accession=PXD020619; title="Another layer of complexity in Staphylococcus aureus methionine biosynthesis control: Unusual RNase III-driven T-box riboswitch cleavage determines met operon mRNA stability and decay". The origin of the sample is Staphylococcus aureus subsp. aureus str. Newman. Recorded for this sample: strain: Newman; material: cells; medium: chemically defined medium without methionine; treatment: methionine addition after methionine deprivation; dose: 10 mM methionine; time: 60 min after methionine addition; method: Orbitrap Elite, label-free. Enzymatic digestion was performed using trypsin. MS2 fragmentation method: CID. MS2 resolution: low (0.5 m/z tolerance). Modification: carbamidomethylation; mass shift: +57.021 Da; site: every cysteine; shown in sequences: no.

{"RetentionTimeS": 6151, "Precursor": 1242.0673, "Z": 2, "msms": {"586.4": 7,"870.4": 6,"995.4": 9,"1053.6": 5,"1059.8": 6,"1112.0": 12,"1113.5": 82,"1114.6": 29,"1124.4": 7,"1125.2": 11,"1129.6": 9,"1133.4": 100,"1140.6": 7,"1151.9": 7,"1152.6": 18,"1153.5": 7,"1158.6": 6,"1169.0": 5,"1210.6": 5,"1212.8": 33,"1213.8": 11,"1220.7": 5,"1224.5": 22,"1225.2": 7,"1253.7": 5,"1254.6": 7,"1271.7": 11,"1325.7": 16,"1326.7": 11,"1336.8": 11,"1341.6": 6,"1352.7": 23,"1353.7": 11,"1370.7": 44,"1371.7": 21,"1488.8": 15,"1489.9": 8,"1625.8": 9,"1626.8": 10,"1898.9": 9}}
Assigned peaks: 586.4 y5, 1113.5 y9, 1212.8 y10, 1325.7 y11, 1488.8 y12, 1625.8 y13, 1059.8 y17(2+), 1133.4 y18(2+), 995.4 b7, 1158.6 b8, 1271.7 b9, 1370.7 b10, 1169.0 b18(2+), 870.4 y7-NH3, 1140.6 b8-H2O, 1253.7 b9-H2O, 1254.6 b9-NH3, 1352.7 b10-H2O, 1114.6 y9 isotope, 1213.8 y10 isotope, 1326.7 y11 isotope, 1371.7 b10 isotope, 1489.9 y12 isotope, 1626.8 y13 isotope
Suggested sequence: W[+31.9898]FNTNYHYIVPEWDNVEPK (confidence 90%)
Calculated mass: 2482.1230 Da; Intensity explained: 76%; Backbone bonds with an ion: 9 of 18; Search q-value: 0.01; Source protein: 5-methyltetrahydropteroyltriglutamate--homocysteine methyltransferase (metE, A6QE38); Location: 113-131; Protein's organism: Staphylococcus aureus; Residues the ladder does not order: N3-Y6, P11-D14, N15-P18